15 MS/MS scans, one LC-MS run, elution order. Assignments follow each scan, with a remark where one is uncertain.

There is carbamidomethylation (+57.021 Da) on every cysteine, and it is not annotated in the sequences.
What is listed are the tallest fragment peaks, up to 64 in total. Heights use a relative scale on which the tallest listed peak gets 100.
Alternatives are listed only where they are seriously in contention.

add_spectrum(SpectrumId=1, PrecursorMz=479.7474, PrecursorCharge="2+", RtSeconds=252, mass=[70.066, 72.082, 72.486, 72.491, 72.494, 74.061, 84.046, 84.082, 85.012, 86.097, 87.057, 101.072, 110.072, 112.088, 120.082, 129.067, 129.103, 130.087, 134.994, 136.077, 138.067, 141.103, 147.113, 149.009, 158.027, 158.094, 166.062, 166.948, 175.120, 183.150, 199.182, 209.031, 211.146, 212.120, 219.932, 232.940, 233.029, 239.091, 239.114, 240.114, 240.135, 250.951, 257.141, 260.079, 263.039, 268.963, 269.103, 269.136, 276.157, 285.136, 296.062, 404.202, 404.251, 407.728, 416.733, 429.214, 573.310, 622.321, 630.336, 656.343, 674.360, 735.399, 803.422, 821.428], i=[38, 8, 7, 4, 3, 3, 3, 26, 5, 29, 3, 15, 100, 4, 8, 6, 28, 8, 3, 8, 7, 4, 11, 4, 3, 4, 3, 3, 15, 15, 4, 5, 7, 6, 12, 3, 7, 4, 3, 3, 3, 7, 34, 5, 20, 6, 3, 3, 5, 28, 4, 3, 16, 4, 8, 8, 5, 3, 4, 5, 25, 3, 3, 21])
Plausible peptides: {"HFTANAAAR": "more likely than not"}
Neutral mass: 957.480 Da
Annotation:
ion	m/z
y1	175.120
y6	573.310
y7	674.360
y8	821.428
b2	285.136
y1-17	158.094
y7-18	656.343
y8-18	803.422
a2	257.141
imm(T)	74.061
imm(N)	87.057
imm(H)	110.072
imm(R-17)	112.088
imm(F)	120.082

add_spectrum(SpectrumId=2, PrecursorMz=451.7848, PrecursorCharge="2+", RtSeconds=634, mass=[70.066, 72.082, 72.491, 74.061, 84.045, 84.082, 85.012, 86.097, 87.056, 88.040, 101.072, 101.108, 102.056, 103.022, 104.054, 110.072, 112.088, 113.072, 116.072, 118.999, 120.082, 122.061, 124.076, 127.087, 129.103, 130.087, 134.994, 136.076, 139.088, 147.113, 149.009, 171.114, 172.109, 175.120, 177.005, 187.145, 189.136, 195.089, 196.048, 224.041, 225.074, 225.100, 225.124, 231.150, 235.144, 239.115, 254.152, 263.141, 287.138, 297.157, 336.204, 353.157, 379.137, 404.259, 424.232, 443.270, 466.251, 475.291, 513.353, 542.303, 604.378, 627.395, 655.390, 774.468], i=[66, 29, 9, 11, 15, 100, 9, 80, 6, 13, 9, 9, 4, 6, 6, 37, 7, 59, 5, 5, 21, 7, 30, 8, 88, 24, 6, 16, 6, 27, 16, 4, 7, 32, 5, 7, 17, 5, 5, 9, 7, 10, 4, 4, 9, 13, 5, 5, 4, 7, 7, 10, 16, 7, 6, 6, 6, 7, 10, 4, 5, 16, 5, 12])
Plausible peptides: {"KFNPLKR": "more likely than not"}
Neutral mass: 901.555 Da
Annotation:
ion	m/z
y1	175.120
y4	513.353
y5	627.395
y6	774.468
a1	101.108
parent-17^2	443.270
imm(P)	70.066
imm(K-17)	84.082
imm(L/I)	86.097
imm(N)	87.056
imm(R-17)	112.088
imm(F)	120.082

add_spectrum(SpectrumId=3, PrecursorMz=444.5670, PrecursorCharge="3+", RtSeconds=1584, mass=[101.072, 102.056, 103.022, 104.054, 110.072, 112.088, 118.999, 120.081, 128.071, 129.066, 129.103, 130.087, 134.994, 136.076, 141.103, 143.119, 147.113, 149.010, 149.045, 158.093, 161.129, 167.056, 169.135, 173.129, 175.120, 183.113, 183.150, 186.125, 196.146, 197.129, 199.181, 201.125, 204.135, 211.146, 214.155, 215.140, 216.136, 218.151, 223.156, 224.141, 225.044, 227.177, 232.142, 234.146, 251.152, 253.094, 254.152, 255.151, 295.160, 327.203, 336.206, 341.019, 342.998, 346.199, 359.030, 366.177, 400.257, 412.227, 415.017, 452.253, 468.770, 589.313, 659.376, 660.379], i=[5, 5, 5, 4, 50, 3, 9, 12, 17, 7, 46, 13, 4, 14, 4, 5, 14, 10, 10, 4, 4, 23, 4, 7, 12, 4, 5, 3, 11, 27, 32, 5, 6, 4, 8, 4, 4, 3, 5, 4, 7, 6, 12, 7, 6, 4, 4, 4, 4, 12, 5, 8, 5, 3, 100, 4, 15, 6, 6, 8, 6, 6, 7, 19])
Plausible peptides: unknown
Neutral mass: 1330.679 Da

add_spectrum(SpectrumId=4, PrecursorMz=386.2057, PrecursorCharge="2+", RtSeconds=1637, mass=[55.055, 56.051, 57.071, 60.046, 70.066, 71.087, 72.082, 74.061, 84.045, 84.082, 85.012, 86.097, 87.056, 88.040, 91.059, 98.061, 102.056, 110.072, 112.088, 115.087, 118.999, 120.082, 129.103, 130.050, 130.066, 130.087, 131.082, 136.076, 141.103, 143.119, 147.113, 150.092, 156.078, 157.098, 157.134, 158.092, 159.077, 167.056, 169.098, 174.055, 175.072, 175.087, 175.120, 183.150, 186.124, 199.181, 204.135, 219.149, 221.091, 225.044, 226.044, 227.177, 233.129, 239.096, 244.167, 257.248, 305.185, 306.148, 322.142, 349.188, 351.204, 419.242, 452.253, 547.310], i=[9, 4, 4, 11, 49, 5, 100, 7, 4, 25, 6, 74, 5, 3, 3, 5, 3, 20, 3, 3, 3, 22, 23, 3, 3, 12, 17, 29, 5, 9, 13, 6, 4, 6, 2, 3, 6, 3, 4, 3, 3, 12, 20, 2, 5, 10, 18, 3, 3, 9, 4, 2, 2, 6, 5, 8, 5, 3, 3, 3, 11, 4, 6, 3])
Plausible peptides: {"GVYTGFK": "about even"}
Neutral mass: 770.397 Da
Annotation:
ion	m/z
y1	147.113
y3	351.204
y4	452.253
b2	157.098
y1-17	130.087
y6-17^2	349.188
a2	129.103
int. YTG	322.142
imm(V)	72.082
imm(T)	74.061
imm(K-17)	84.082
imm(F)	120.082
imm(Y)	136.076

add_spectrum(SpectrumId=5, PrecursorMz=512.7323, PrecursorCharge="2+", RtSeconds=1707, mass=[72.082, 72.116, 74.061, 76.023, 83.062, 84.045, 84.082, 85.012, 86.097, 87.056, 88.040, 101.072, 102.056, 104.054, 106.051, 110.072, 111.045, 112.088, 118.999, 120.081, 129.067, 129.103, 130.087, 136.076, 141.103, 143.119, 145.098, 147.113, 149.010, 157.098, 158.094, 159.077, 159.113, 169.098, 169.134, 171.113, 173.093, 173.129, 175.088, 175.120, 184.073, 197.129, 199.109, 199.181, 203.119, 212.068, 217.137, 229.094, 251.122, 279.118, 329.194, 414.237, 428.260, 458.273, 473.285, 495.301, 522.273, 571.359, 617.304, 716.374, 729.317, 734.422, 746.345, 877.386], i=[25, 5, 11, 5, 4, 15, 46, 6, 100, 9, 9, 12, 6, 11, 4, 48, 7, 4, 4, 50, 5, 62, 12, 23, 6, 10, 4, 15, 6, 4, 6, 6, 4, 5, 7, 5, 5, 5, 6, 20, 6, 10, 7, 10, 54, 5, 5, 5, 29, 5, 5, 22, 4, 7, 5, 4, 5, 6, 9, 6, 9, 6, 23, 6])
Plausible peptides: {"FMENVRDN": "about even"}
Neutral mass: 1023.450 Da
Annotation:
ion	m/z
y5	617.304
y6	746.345
y7	877.386
b2	279.118
y6-17	729.317
a2	251.122
imm(V)	72.082
imm(E-18)	84.045
imm(N)	87.056
imm(D)	88.040
imm(E)	102.056
imm(M)	104.054
imm(R-17)	112.088
imm(F)	120.081

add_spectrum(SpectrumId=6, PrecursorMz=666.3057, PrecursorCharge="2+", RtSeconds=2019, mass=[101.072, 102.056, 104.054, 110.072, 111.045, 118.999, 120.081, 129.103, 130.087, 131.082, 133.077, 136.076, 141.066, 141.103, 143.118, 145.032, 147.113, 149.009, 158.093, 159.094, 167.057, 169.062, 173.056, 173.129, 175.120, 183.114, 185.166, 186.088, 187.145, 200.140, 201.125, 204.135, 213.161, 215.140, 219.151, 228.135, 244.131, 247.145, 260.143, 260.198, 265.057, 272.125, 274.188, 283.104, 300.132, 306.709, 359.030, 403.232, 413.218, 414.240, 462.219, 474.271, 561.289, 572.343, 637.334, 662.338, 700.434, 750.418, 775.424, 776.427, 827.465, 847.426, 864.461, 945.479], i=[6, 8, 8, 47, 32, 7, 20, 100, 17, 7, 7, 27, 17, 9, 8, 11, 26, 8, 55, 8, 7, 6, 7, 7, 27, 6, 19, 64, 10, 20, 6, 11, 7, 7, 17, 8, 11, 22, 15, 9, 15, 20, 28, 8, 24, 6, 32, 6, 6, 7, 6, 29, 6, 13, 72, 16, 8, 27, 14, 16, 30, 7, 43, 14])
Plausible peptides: no peptide assigned
Neutral mass: 1330.597 Da

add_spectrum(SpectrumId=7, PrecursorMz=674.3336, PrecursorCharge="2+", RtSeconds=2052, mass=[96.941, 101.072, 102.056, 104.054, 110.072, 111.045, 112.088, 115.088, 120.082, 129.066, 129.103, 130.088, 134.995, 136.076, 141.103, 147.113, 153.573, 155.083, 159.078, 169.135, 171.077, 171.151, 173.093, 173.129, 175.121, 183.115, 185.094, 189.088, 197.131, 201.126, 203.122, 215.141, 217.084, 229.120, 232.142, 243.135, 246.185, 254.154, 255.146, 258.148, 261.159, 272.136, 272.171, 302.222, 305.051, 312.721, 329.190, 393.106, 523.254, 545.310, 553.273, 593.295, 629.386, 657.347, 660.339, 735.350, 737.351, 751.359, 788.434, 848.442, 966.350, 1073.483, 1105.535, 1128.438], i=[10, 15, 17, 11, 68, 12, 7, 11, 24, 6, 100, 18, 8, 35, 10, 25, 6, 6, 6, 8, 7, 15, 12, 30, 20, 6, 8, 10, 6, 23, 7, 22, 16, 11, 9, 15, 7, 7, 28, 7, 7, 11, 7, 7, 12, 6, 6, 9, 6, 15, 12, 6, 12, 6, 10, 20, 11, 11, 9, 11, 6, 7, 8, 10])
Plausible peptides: {"IEMGEKDIAEGR": "highly likely"}
Calculated mass: 1346.6500 Da
Protein: Uncharacterized protein (KsCSTR_28710, A0A2C9CJV6)
Neutral mass: 1346.653 Da
Residues whose order the peaks leave open: I1-E2, M3-E5, I8-E10
Annotation:
ion	m/z
y1	175.121
y2	232.142
y5	545.310
y6	660.339
y7	788.434
y10	1105.535
y10^2	553.273
b2	243.135
a2	215.141
imm(E)	102.056
imm(M)	104.054
imm(R-17)	112.088

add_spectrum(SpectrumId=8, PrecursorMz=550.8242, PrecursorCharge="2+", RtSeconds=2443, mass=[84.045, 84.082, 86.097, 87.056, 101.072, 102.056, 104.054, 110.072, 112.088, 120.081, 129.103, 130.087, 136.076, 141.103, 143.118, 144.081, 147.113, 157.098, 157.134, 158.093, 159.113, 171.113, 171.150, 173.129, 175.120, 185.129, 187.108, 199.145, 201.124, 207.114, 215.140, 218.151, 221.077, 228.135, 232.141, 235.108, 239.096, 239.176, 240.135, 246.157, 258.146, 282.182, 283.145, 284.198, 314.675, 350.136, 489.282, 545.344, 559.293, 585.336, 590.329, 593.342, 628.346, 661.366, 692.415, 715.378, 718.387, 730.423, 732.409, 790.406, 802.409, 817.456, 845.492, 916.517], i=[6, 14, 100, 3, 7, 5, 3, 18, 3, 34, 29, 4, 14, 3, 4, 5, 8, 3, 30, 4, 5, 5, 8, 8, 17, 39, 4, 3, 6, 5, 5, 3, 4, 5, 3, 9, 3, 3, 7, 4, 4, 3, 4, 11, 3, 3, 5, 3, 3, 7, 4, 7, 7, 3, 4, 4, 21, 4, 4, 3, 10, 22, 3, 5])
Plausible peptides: {"AIVVGATSGIGR": "highly likely"}
Calculated mass: 1099.6350 Da
Protein: Putative 3-oxoacyl carrier protein reductase (fabG, Q1PZC3)
Neutral mass: 1099.634 Da
Residues whose order the peaks leave open: A1-I2, S8-I10
Annotation:
ion	m/z
y1	175.120
y2	232.141
y5	489.282
y6	590.329
y7	661.366
y8	718.387
y9	817.456
y10	916.517
b2	185.129
b3	284.198
y1-17	158.093
a2	157.134
int. VG-28	129.103
int. GI-28	143.118
int. VG	157.098
int. GI	171.113
int. VV-28	171.150
int. VV	199.145
int. VGA	228.135
int. SGI-18	240.135
int. SGI	258.146
imm(L/I)	86.097
imm(R-17)	112.088

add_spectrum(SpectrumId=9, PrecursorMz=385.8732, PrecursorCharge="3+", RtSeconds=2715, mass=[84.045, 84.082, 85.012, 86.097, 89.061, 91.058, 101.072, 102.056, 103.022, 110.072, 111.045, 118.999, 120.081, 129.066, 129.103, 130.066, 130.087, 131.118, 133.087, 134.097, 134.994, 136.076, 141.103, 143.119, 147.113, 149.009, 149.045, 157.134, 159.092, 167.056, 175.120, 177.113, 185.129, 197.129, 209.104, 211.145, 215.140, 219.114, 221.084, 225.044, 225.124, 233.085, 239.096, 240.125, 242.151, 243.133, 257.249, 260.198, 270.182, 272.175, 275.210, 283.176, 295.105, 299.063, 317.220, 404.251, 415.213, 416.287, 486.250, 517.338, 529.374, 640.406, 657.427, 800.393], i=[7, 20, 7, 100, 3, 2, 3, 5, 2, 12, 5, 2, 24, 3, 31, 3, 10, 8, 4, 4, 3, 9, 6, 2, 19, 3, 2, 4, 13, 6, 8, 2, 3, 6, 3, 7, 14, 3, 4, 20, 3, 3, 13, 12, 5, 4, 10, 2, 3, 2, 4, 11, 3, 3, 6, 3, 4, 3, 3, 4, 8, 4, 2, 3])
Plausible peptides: {"IEIWQAHMK": "more likely than not"}
Neutral mass: 1154.598 Da
Annotation:
ion	m/z
y1	147.113
y3	415.213
y4	486.250
y6	800.393
b2	243.133
y1-18	129.103
y1-17	130.087
b2-18	225.124
a2	215.140
imm(E-18)	84.045
imm(K-17)	84.082
imm(L/I)	86.097
imm(Q)	101.072
imm(E)	102.056
imm(H)	110.072
imm(W)	159.092

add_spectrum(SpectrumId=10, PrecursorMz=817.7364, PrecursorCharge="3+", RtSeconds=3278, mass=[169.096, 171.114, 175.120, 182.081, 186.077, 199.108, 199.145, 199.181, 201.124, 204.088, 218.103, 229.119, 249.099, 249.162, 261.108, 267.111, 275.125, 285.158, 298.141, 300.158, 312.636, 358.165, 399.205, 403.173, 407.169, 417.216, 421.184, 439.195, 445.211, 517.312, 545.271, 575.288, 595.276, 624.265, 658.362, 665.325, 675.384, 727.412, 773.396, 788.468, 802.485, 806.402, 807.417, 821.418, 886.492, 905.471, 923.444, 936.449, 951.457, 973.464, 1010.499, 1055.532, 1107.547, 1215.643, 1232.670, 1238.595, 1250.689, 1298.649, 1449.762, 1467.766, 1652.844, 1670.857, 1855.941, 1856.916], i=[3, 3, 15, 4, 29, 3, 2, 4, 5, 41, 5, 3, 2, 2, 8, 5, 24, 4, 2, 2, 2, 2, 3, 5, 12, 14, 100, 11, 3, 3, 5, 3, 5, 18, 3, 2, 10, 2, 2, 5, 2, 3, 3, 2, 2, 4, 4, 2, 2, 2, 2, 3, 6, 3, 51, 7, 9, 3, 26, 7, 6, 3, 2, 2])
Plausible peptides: unassigned
Neutral mass: 2450.187 Da

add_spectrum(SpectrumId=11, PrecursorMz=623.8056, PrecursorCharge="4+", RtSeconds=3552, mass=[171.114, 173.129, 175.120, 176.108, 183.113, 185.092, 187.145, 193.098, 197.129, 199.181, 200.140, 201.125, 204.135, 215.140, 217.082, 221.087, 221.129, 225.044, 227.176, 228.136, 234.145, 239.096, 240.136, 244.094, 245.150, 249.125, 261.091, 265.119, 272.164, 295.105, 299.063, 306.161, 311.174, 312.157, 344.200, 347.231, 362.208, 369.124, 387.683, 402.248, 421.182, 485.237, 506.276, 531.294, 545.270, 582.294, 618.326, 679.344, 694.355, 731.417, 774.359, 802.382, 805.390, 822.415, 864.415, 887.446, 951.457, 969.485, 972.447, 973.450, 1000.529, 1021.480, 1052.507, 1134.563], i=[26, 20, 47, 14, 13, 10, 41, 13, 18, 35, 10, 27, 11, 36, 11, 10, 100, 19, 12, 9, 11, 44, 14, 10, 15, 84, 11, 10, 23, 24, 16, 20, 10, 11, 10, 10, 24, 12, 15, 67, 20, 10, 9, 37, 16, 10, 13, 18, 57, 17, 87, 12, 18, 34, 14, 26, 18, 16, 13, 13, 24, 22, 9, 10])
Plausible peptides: {"ITFTDEKTDKNETFQYEGGIR": "highly likely"}
Calculated mass: 2491.1867 Da
Neutral mass: 2491.193 Da
Residues whose order the peaks leave open: I1-T2, T4-T13, G18-I20
Annotation:
ion	m/z
y1	175.120
y4	402.248
y5	531.294
y6	694.355
y7	822.415
y8	969.485
b2	215.140
b3	362.208
y7-17	805.390
b2-18	197.129
b3-18	344.200
a2	187.145
int. GGI	228.136
int. EGG	244.094

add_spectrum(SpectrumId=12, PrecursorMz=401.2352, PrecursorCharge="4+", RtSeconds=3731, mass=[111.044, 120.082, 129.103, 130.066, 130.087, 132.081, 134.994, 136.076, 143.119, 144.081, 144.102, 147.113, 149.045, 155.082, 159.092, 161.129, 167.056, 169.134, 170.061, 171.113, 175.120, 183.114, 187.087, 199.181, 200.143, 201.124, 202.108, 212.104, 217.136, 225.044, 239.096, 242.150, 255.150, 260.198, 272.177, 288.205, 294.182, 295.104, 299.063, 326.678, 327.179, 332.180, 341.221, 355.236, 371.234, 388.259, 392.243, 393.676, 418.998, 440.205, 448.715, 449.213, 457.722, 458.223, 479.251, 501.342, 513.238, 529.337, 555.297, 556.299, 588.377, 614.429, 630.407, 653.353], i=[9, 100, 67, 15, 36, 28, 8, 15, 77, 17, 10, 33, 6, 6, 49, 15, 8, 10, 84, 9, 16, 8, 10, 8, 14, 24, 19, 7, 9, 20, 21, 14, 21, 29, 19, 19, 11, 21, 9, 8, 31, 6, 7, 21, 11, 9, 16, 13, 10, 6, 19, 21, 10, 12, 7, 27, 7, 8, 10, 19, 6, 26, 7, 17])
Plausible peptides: {"INTTDIDKLKEALK": "about even"}
Neutral mass: 1600.912 Da
Annotation:
ion	m/z
y1	147.113
y2	260.198
y5	588.377
y9^2	529.337
y1-18	129.103
y1-17	130.087
a2	200.143

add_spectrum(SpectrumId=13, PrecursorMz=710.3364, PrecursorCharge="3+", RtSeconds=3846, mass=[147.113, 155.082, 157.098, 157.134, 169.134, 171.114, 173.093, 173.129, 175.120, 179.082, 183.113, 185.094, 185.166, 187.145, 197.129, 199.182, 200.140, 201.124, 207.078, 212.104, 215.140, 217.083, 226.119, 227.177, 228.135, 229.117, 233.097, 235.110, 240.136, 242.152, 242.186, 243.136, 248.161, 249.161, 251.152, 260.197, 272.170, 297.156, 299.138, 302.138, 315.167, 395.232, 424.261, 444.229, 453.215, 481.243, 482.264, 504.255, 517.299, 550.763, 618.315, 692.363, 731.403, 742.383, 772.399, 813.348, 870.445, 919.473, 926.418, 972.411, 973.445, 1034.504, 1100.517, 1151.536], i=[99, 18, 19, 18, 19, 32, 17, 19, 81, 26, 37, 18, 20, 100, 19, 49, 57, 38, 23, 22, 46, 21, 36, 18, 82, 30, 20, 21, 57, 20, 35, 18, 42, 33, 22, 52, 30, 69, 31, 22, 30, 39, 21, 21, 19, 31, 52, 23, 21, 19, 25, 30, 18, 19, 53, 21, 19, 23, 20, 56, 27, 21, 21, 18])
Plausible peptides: not identified
Neutral mass: 2127.987 Da

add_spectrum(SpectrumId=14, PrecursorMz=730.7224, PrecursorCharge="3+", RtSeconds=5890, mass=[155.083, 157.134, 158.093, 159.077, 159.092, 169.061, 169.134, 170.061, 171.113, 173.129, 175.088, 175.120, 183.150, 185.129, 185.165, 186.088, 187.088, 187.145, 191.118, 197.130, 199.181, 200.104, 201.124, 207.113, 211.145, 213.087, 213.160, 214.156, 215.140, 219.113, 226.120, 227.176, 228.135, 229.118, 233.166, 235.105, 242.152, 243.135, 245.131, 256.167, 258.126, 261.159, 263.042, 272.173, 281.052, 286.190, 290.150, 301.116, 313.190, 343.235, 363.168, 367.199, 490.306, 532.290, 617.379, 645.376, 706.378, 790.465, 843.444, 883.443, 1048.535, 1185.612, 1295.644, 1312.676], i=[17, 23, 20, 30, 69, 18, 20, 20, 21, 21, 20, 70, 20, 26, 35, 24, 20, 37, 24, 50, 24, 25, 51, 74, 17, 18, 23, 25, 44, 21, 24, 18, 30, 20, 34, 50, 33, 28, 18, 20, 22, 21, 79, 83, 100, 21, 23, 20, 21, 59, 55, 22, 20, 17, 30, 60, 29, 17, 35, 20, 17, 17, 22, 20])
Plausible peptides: {"YAQLAAFIQNNLHSEFPVK": "highly likely"}
Calculated mass: 2189.1269 Da
Protein: TIGR04255 family protein (KsCSTR_32790, Q1Q4L7)
Neutral mass: 2189.145 Da
Residues whose order the peaks leave open: Y1-A2, L4-I8, Q9-L12, S14-E15, P17-K19
Annotation:
ion	m/z
y3	343.235
y4	490.306
y6	706.378
y7	843.444
y11	1312.676
b2	235.105
b3	363.168
y11-17	1295.644
a2	207.113

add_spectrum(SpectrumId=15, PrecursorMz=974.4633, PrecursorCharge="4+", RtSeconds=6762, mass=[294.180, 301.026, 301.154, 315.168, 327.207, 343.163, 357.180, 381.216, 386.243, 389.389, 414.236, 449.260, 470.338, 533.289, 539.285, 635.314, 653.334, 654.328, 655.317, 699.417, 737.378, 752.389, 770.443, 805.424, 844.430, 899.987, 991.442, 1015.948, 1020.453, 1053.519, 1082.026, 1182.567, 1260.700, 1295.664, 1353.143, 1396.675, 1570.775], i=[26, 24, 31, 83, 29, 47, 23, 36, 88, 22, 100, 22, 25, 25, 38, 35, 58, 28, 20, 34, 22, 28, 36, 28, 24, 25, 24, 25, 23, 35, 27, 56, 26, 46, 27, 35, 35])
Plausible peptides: unknown
Neutral mass: 3893.824 Da

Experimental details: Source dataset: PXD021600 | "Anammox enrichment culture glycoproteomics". Species listed for the study: Candidatus Kuenenia stuttgartensis and Candidatus Brocadia sapporoensis. Sample conditions: material: enrichment culture biomass. The digest was prepared with trypsin. Recorded with HCD fragmentation (instrument: Q Exactive).